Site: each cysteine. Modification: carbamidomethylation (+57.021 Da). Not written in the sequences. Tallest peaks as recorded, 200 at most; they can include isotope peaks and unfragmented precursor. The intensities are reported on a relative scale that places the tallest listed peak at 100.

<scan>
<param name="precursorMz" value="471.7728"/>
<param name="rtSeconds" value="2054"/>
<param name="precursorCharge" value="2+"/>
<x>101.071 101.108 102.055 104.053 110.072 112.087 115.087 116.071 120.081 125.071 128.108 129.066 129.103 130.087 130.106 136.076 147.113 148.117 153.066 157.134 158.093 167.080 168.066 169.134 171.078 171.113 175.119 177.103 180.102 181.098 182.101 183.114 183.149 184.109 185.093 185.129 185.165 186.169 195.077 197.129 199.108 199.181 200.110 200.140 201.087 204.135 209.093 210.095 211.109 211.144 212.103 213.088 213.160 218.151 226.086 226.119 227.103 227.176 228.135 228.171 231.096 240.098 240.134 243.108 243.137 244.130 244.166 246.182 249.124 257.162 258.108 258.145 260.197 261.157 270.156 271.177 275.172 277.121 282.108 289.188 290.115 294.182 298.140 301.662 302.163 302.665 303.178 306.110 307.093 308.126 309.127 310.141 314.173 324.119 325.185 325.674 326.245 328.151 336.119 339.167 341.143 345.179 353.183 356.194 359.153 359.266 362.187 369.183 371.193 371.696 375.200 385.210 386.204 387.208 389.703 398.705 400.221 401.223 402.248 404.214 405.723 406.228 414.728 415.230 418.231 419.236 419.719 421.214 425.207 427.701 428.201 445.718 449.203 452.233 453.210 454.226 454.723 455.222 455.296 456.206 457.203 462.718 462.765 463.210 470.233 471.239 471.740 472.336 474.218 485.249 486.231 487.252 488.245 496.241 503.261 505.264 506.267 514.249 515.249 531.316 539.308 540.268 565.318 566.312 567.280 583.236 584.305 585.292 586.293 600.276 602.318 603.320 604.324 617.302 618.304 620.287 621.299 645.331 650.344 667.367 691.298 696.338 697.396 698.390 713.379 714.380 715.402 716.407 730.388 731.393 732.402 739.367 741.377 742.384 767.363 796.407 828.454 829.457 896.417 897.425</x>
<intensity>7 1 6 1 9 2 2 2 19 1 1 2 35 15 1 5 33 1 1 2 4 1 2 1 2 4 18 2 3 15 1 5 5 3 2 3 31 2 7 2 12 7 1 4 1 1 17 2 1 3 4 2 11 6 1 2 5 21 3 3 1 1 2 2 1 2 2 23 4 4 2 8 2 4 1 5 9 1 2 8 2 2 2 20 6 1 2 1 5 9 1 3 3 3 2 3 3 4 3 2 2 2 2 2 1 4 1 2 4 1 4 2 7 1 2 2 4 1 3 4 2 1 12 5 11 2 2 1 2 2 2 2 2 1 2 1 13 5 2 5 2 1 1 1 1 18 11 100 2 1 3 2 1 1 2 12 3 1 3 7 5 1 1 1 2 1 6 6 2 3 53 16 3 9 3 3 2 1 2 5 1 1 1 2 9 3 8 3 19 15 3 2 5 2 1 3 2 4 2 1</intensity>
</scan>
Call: LVLNQNNK - very high, 99%
PTMs: none
Share of listed intensity explained: 21%
Bond coverage: 7 of 7
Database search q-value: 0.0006
Protein: Uncharacterized protein (A0A8R1WLM5)
Observed mass: 941.531 Da
Stretches of unproven order: none
Annotation: 101.071 = Q immonium | 101.108 = K immonium | 129.103 = y1-H2O+ | 130.087 = y1-NH3+ | 130.106 = y1-H2O+ isotope | 147.113 = y1+ | 148.117 = y1+ isotope | 185.165 = a2+ | 186.169 = a2+ isotope | 213.160 = b2+ | 244.130 = y2-NH3+ | 261.157 = y2+ | 326.245 = b3+ | 375.200 = y3+ | 462.765 = parent-H2O++ | 485.249 = y4-H2O+ | 486.231 = y4-NH3+ | 503.261 = y4+ | 600.276 = y5-NH3+ | 617.302 = y5+ | 618.304 = y5+ isotope | 730.388 = y6+ | 731.393 = y6+ isotope | 732.402 = y6+ 2nd isotope | 829.457 = y7+

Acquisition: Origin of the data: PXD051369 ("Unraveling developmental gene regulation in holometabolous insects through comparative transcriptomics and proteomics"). The analysed material came from Bombyx mori. The sample: material: whole animal; time: pupa, day 3 post-pupation; stage: pupa. The protease used was trypsin. Setup: Orbitrap Exploris 480, HCD.